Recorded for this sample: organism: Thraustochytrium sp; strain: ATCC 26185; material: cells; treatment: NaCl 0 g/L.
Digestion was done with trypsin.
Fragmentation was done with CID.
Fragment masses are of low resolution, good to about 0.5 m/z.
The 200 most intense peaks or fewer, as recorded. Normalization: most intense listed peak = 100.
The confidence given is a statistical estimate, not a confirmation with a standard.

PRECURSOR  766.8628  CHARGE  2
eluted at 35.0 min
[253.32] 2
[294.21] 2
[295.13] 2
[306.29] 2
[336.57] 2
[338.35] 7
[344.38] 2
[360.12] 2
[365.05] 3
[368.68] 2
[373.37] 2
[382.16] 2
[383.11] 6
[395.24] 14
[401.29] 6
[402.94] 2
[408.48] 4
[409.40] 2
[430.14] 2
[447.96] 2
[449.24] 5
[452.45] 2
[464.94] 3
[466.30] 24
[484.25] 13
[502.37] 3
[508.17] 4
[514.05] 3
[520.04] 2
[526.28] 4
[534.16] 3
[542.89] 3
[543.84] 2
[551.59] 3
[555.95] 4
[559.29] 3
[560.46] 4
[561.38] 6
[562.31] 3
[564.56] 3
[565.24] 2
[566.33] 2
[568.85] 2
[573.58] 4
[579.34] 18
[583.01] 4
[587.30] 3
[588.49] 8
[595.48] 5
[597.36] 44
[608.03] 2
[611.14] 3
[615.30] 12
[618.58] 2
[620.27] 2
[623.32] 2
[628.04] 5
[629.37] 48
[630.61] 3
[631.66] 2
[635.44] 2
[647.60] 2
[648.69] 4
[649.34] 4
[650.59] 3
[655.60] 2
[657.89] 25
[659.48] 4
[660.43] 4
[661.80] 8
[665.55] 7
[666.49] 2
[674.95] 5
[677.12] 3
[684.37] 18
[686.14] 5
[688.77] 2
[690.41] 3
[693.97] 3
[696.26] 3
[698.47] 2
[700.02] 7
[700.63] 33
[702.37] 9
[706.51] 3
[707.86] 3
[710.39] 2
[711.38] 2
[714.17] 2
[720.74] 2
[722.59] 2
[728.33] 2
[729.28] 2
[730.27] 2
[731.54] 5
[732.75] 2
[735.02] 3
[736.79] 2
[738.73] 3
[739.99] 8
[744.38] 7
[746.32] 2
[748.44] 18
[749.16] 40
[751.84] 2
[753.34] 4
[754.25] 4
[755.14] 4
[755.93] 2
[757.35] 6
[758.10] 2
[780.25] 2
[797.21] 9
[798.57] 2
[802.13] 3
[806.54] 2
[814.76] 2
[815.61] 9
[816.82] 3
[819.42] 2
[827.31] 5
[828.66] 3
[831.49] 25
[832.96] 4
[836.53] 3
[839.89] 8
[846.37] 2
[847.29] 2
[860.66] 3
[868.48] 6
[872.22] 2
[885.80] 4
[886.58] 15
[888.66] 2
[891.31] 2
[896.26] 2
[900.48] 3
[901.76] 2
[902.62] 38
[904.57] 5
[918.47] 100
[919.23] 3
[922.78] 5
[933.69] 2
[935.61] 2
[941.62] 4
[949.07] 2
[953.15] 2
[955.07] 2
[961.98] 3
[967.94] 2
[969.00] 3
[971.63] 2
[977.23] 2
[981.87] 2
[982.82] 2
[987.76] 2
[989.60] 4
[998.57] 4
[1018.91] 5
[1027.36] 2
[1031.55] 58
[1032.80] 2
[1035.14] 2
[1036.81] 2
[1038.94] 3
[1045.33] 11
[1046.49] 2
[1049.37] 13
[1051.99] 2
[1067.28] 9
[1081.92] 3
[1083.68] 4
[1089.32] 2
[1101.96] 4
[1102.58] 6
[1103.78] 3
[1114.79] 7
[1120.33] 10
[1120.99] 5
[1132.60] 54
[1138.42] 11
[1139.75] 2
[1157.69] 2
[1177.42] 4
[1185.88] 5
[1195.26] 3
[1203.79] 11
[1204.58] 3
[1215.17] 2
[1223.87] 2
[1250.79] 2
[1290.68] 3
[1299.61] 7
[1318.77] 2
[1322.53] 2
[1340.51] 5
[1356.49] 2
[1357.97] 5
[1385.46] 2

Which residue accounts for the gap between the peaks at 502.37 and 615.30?
Gap 112.93: leucine or isoleucine (L/I), residue mass 113.08.

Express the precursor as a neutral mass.
Multiplying (m/z − 1.00728) by 2 gives a neutral mass of 1531.711 Da.

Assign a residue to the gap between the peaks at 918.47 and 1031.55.
The interval measures 113.08 and matches leucine or isoleucine (L/I), residue mass 113.08.

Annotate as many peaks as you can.
395.24 [y3+], 401.29 [b6+], 449.24 [y4-NH3+], 466.30 [y4+], 484.25 [b7-H2O+], 502.37 [b7+], 597.36 [b8-H2O+], 615.30 [b8+], 629.37 [y5+], 684.37 [b9-H2O+], 702.37 [b9+], 831.49 [y7+], 886.58 [b11-H2O+], 900.48 [y8-H2O+], 904.57 [b11+], 918.47 [y8+], 1031.55 [y9+], 1049.37 [b12-H2O+], 1132.60 [y10+], 1138.42 [b13+], 1203.79 [y11+], 1290.68 [y12+]

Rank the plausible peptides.
AGGGSATLSMAYAGYR, very high

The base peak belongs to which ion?
Identity of m/z 918.47: y8+ - the last 8 residues (SMAYAGYR), charge 1+.

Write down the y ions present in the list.
y3, y4, y5, y7, y8, y9, y10, y11 and y12.

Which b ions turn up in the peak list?
b6, b7, b8, b9, b11 and b13.

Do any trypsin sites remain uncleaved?
No site was missed.